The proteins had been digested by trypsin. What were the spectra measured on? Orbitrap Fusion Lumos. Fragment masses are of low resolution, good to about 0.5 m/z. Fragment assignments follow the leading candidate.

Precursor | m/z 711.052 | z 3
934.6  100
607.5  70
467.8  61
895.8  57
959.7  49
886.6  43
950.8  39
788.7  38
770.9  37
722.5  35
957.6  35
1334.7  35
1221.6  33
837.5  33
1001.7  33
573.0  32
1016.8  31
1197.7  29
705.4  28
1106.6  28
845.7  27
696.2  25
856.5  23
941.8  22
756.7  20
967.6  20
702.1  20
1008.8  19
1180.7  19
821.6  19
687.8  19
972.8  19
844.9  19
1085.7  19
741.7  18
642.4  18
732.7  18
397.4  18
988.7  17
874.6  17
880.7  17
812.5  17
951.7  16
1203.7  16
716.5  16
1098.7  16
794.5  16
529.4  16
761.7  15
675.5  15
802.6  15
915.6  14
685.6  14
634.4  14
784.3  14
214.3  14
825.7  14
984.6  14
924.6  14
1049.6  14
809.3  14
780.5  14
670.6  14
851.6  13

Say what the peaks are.
y(3) = 397.4, y(5) = 607.5, y(6) = 722.5, y(7) = 837.5, y(8) = 934.6, y(8)++ = 467.8, y(9) = 1049.6, y(10) = 1106.6, y(11) = 1221.6, y(12) = 1334.7, y(14)++ = 788.7, y(15)++ = 844.9, y(16)++ = 895.8, y(17)++ = 959.7, y(18)++ = 1016.8, b(2) = 214.3, b(11) = 1197.7, y(11)-H2O = 1203.7, y(16)-H2O++ = 886.6, b(11)-NH3 = 1180.7, b(15)-H2O++ = 802.6

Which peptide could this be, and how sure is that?
#1 VNQTLLKLDGDPDDPIHLK [99%]

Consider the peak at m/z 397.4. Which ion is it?
The ion y(3) accounts for m/z 397.4: the last 3 residues (HLK), charge 1+.

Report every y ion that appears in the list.
y3, y5, y6, y7, y8, y9, y10, y11, y12, y14, y15, y16, y17 and y18.

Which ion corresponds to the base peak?
The peak at m/z 934.6 is assigned to y(8), which represents the last 8 residues (PDDPIHLK), charge 1+.

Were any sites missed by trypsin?
n = 1; after K7.